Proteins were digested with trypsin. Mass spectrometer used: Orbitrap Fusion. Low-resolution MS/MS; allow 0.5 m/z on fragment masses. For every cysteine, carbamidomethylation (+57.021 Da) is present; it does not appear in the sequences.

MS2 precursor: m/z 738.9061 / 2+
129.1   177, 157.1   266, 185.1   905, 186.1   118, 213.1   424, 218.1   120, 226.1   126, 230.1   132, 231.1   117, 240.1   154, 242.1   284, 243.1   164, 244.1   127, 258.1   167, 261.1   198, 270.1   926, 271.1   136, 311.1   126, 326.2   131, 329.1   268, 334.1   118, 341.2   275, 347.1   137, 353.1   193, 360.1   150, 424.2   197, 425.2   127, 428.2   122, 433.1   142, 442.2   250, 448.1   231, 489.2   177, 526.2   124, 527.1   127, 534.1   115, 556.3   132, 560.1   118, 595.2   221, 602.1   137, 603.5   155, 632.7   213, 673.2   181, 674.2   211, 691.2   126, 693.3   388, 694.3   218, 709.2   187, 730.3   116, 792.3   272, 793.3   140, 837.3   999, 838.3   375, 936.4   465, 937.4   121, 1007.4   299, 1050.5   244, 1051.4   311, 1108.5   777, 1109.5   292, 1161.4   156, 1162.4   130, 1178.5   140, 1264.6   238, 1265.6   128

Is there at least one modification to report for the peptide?
No, there is none to report.

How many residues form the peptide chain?
Length: 15 residues.

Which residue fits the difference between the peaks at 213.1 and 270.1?
They sit 57.0 apart, and that matches glycine (G) (residue mass 57.0).

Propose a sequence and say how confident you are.
VLGVTAVGANFTEAK
Confidence in the match: 0.99
Other candidates: none

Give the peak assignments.
837.3 (y8) | 270.1 (b3) | 185.1 (a2) | 1108.5 (y11) | 936.4 (y9) | 213.1 (b2) | 838.3 (y8 M+1) | 1007.4 (y10) | 1109.5 (y11 M+1) | 242.1 (a3) | 341.2 (a4) | 329.1 (y3-H2O) | 442.2 (a5) | 1264.6 (y13) | 448.1 (y4) | 595.2 (y5) | 632.7 (y13++) | 709.2 (y6) | 129.1 (y1-H2O) | 347.1 (y3) | 1265.6 (y13 M+1) | 937.4 (y9 M+1) | 218.1 (y2)